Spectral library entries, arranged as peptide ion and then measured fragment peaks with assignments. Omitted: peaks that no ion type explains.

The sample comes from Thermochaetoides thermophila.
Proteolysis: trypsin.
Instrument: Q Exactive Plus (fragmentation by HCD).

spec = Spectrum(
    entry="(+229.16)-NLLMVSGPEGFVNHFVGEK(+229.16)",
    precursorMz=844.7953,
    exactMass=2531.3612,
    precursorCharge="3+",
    msms=[(110.071, 0.62, "Imm-H"), (120.081, 0.33, "Imm-F"), (230.170, 0.77, "tag ion"), (284.123, 0.16, "int(GPE)"), (344.213, 0.17, "b1"), (376.275, 0.73, "y1"), (457.297, 0.28, "b2"), (505.317, 0.20, "y2"), (562.339, 0.85, "y3"), (570.380, 0.35, "b3"), (661.408, 1.00, "y4"), (701.422, 0.61, "b4"), (800.490, 0.74, "b5"), (808.477, 0.91, "y5"), (839.120, 0.35, "precursor-NH3 3+"), (862.954, 0.20, "b14 2+"), (887.521, 0.38, "b6"), (944.545, 0.39, "b7"), (945.539, 0.47, "y6"), (1059.580, 0.32, "y7"), (1227.663, 0.17, "b10"), (1374.730, 0.15, "b11")]
)
Posterior probability: 99%

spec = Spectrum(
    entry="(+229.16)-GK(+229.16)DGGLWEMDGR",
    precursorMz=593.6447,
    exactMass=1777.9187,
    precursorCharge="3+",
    msms=[(158.092, 0.06, "y1-NH3"), (159.091, 0.06, "Imm-W"), (175.118, 0.09, "y1"), (215.113, 0.06, "y2-NH3"), (230.170, 0.17, "tag ion"), (232.140, 1.00, "y2"), (380.241, 0.57, "b3 2+"), (478.206, 0.10, "y4"), (493.804, 0.19, "b6 2+"), (586.843, 0.19, "b7 2+"), (587.975, 0.08, "precursor-NH3 3+"), (607.247, 0.06, "y5"), (651.365, 0.33, "b8 2+"), (716.885, 0.10, "b9 2+"), (774.398, 0.99, "b10 2+"), (793.328, 0.07, "y6"), (802.902, 0.11, "b11 2+"), (1020.453, 0.31, "y9")]
)
Posterior probability: 99%

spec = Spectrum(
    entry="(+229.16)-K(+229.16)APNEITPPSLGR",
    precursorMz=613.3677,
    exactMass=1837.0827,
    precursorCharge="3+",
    msms=[(175.119, 0.18, "y1"), (230.170, 0.20, "tag ion"), (282.144, 0.07, "int(PPS)"), (294.217, 0.12, "b1 2+"), (313.684, 0.20, "y6 2+"), (329.736, 0.23, "b2 2+"), (435.283, 0.16, "b4 2+"), (499.804, 1.00, "b5 2+"), (529.309, 0.22, "y5"), (556.347, 0.58, "b6 2+"), (587.428, 0.11, "b1"), (597.865, 0.15, "b7-H2O 2+"), (606.871, 0.82, "b7 2+"), (607.696, 0.41, "precursor-NH3 3+"), (609.334, 0.13, "y6-NH3"), (626.361, 0.89, "y6"), (658.465, 0.13, "b2"), (727.409, 0.52, "y7"), (747.439, 0.10, "b10 2+"), (840.491, 0.33, "y8"), (969.534, 0.09, "y9"), (998.602, 0.08, "b5"), (1180.631, 0.20, "y11"), (1212.734, 0.12, "b7"), (1251.668, 0.08, "y12")]
)
Posterior probability: 99%